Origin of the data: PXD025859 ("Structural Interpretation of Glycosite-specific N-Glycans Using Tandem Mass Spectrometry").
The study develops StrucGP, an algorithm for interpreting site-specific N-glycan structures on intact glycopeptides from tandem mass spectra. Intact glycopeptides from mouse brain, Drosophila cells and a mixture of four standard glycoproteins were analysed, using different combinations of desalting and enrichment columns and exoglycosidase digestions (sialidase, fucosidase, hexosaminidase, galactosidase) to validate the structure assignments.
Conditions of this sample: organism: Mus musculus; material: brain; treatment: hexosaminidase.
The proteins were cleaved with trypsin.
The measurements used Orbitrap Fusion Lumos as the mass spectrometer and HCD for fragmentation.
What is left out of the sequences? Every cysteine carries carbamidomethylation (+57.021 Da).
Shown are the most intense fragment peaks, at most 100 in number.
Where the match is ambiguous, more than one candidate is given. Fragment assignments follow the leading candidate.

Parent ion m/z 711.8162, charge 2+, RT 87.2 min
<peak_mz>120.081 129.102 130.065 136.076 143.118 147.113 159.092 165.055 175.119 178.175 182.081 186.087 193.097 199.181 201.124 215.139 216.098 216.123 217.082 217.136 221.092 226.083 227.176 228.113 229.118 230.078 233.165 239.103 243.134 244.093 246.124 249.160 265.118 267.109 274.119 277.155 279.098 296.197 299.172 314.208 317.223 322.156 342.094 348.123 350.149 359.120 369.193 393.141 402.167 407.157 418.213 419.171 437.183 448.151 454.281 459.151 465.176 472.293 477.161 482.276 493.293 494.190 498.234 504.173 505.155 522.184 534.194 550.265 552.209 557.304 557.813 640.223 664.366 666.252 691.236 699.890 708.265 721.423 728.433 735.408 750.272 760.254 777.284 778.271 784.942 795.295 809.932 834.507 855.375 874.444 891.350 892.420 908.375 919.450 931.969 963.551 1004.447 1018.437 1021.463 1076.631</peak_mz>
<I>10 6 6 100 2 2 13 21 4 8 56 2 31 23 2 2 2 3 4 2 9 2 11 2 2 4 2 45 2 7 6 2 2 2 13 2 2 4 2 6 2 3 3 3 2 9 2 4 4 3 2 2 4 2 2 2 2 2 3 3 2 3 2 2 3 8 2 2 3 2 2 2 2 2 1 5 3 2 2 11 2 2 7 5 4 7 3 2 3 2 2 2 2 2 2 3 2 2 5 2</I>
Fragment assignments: y1 +Y at 182.081; y2 +G at 239.103; y3 +Y at 402.167; b2 +LI at 227.176; b3 +S at 314.208; b7 at 892.420; b8 +E at 1021.463; y2-H2O at 221.092; b3-H2O at 296.197; b4-H2O at 482.276; a2 at 199.181; int(IS) at 201.124; int(NE-CO) at 216.098; int(NE-H2O) at 226.083; int(DN) at 230.078; int(NE) at 244.093; int(SW-CO) at 246.124; int(SW) at 274.119; int(YD) at 279.098; int(WY-CO) at 322.156; int(WY) at 350.149; int(DNE) at 359.120; int(YDN) at 393.141; int(NEY) at 407.157; int(SWY-H2O) at 419.171; int(SWY) at 437.183; int(WYD) at 465.176; int(YDNE) at 522.184; int(ISWY) at 550.265; int(SWYD) at 552.209; immonium Y at 136.076; immonium W at 159.092
Best candidate: LISWYDNEYGY, 99%
Molecular formula: C68H87N13O21
Monoisotopic mass: 1421.6139 Da
Mass error: +2.7 ppm
Bond coverage: 6 of 10
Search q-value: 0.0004
Termini: one end was not made by the enzyme
Order not shown by the fragments: W4-N7